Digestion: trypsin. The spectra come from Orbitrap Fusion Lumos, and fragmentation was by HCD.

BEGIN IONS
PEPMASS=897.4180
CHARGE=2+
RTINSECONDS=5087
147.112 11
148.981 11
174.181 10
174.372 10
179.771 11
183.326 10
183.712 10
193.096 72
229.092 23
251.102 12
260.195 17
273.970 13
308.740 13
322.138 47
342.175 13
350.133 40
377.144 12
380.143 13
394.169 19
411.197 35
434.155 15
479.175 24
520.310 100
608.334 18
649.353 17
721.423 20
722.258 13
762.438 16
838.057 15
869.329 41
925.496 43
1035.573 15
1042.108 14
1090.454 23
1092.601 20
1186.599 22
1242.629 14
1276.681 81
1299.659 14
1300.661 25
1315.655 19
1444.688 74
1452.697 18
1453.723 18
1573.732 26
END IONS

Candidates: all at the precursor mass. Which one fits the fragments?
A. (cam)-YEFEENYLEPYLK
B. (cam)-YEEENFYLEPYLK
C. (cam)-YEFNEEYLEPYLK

The answer is B. Match counts for b and y ions: 10 for A, 14 for B and 10 for C.

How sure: fairly confident, 85%
Explained peaks: y4 520.310; y11 1444.688; a1 193.096; a2 322.138; y7 925.496; b6 869.329; b2 350.133; y12 1573.732; b3 479.175; y9 1186.599; y10 1315.655; y2 260.195; y5 649.353; y6 762.438; b5 722.258; y1 147.112